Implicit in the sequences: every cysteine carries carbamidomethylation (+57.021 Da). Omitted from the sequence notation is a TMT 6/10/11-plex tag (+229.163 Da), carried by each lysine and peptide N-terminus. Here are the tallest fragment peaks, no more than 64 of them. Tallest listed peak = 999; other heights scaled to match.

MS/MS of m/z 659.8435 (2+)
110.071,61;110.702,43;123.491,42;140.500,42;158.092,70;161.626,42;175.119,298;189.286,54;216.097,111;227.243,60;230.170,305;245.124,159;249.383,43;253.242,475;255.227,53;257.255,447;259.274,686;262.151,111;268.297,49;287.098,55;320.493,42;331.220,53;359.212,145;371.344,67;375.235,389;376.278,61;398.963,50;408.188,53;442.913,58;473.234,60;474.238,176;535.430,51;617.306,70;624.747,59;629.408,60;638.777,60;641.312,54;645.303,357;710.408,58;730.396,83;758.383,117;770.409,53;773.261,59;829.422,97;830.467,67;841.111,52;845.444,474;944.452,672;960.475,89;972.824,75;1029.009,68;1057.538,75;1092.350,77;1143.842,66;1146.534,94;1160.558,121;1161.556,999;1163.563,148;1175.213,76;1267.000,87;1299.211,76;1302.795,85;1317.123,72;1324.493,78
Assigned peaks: 944.45 b_7, 845.44 y_8, 375.24 y_3, 645.30 b_4, 230.17 intact tag, 175.12 y_1, 474.24 b_2, 245.12 y_2-NH3, 359.21 b_1, 758.38 b_5, 262.15 y_2, 829.42 b_6, 960.48 y_9, 730.40 a_5, 1057.54 b_8, 158.09 y_1-NH3, 617.31 a_4, 473.23 y_4-NH3, 287.10 int(DGN), 770.41 y_7-H2O, 331.22 a_1
Sequence: EDGNLADISR
Match probability: 99%
Modifications: only the fixed ones | Formula: C51[13C]4H92N15[15N]O21 | Theoretical neutral mass: 1317.6727 Da | Intensity explained: 43% | Bonds covered: 8 of 9 | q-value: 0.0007 | Protein's organism: Mytilus galloprovincialis | Measured neutral mass: 1317.672 Da | Residues whose order the peaks leave open: G3-N4

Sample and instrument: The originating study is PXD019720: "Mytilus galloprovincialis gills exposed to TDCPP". The sample comes from Mytilus galloprovincialis. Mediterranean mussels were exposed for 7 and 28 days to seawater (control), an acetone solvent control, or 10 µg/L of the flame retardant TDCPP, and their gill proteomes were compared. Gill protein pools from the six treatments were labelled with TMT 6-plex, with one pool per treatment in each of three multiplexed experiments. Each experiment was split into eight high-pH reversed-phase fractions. Experimental condition: run type: fraction series; material: gills; mixed conditions: control, solvent control (acetone) and TDCPP 10 µg/L at 7 and 28 days; extract: high pH reversed-phase peptide fraction; fraction: fraction 1. Digestion was done with trypsin. What were the spectra measured on? LTQ Orbitrap Elite.